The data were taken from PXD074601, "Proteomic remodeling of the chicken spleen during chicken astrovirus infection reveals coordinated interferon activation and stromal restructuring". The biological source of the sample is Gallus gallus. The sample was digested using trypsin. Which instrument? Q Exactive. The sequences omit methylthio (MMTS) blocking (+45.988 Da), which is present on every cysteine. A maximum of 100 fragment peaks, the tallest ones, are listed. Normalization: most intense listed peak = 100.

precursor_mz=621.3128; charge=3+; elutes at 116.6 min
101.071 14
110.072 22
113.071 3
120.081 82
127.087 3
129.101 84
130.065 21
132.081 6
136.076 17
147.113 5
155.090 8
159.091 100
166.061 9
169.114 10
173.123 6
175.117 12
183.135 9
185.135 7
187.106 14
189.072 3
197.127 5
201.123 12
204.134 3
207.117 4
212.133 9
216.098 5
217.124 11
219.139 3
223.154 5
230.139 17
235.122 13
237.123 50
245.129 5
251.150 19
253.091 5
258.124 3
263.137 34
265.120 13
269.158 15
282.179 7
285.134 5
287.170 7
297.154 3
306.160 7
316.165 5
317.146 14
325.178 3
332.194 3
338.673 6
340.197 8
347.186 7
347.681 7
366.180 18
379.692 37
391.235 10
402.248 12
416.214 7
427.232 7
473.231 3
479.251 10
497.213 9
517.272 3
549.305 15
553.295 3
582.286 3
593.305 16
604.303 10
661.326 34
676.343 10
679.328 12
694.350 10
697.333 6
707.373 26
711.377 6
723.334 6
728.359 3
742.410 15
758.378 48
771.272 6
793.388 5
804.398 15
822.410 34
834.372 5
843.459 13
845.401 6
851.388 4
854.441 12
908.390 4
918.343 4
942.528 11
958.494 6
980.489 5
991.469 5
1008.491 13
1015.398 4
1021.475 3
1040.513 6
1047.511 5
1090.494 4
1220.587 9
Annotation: 101.071: Q immonium, 110.072: H immonium, 120.081: F immonium, 159.091: W immonium, 216.098: SAG internal, 223.154: a2, 245.129: y2-H2O, 251.150: b2, 263.137: y2, 287.170: GTK internal, 297.154: b5++, 317.146: SAGT internal, 338.673: b6-H2O++, 347.681: b6++, 366.180: b3, 391.235: y3, 549.305: y5, 593.305: b5, 676.343: b6-H2O, 694.350: b6, 707.373: y7, 804.398: b7-H2O, 822.410: b7, 854.441: y8, 980.489: a8, 991.469: b8-NH3, 1008.491: b8, 1040.513: y9
Best hit: LHDLNTQWFSAGTKPF
Conf.: firm
Modifications: none; Monoisotopic mass: 1860.9159 Da; Error: +0.4 ppm; Explained intensity: 41%; Backbone bonds with an ion: 10 of 15; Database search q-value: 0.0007; Neutral mass: 1860.917 Da; Stretches of unproven order: L1-H2, L4-N5, S10-A11, G12-T13, P15-F16